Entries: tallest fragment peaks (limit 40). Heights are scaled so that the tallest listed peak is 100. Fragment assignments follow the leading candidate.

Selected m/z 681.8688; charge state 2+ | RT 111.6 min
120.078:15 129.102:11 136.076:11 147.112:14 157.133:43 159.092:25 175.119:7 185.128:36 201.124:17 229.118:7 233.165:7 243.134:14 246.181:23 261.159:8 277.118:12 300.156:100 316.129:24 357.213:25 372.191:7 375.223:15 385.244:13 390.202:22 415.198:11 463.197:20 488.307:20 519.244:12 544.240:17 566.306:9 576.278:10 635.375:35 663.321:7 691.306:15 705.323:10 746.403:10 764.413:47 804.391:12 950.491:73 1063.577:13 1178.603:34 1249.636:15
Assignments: 129.102 = y1-H2O, 147.112 = y1, 157.133 = a2, 159.092 = imm. W, 185.128 = b2, 201.124 = int(DL-CO), 229.118 = int(DL), 233.165 = int(FI-CO), 243.134 = int(IE), 246.181 = y2, 261.159 = int(FI), 277.118 = int(EF), 300.156 = b3, 316.129 = int(WE), 357.213 = y3-H2O, 372.191 = int(EFI-H2O), 375.223 = y3, 390.202 = int(EFI), 415.198 = int(DLW), 463.197 = int(WEF), 488.307 = y4, 519.244 = int(EFIE), 544.240 = int(DLWE), 576.278 = int(LWEF), 635.375 = y5, 746.403 = y6-H2O, 764.413 = y6, 950.491 = y7, 1063.577 = y8, 1178.603 = y9, 1249.636 = y10
Candidate sequences:
1) LADLWEFIEVK [99%]
Formula: C66H99N13O18 | Matched intensity: 88% | Cleavages seen: 10 of 10

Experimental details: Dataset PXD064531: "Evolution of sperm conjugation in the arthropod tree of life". Spermatostyles microdissected from seminal vesicles, sperm removed, solubilised in Laemmli buffer, separated by SDS-PAGE into 4 slices, in-gel trypsin digestion; nanoLC C18 90 min gradient on Orbitrap Fusion Lumos, data-dependent top-20 CID MS/MS. The sample: organism: Cuerna striata; material: spermatostyles (pooled from several males); extract: SDS-PAGE gel slice, in-gel tryptic digest; fraction: gel slice 2. Cleaved with trypsin. Instrument used: Orbitrap Fusion Lumos.